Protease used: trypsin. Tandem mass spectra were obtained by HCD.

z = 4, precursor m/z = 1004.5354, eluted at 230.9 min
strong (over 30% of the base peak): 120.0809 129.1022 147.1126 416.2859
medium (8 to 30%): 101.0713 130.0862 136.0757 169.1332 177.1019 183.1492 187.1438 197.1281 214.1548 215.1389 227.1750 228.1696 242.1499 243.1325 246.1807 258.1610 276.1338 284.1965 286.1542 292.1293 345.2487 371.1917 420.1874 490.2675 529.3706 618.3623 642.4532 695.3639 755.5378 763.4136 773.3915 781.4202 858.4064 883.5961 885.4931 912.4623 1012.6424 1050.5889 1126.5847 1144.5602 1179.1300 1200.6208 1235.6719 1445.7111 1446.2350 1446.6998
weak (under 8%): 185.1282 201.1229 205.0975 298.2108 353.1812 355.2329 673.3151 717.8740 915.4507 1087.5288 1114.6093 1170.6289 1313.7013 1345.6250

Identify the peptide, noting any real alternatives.
* KVFDKYMTISGFQIEETIDRETSGNLEQLLLAVVK (confidence 99%)

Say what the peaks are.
{"y1": 147.1126, "y2": 246.1807, "y3": 345.2487, "y4": 416.2859, "y5": 529.3706, "y6": 642.4532, "y7": 755.5378, "y8": 883.5961, "y9": 1012.6424, "y20²⁺": 1114.6093, "y21²⁺": 1179.1300, "y22²⁺": 1235.6719, "b2": 228.1696, "b4": 490.2675, "b5": 618.3623, "b6": 781.4202, "b7": 912.4623, "b9": 1126.5847, "b13²⁺": 773.3915, "b28³⁺": 1087.5288, "b31³⁺": 1200.6208, "y1-H2O": 129.1022, "y1-NH3": 130.0862, "b6-H2O": 763.4136, "int GF-CO": 177.1019, "int LA": 185.1282, "int TI-CO": 187.1438, "int TI-H2O": 197.1281, "int IS": 201.1229, "int GF": 205.0975, "int QI-CO": 214.1548, "int TI": 215.1389, "int LL": 227.1750, "int QI": 242.1499, "int IE": 243.1325, "int FQ": 276.1338, "int LAV": 284.1965, "int SGF": 292.1293, "int LLA": 298.2108, "int QIE-H2O": 353.1812, "int QLL": 355.2329, "int QIE": 371.1917, "int SGFQ": 420.1874, "imm Q": 101.0713, "imm F": 120.0809, "imm Y": 136.0757}

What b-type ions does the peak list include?
b2, b4, b5, b6, b7, b9, b13, b28 and b31.

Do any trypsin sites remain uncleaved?
Total missed: 3 (after K1, K5 and R20).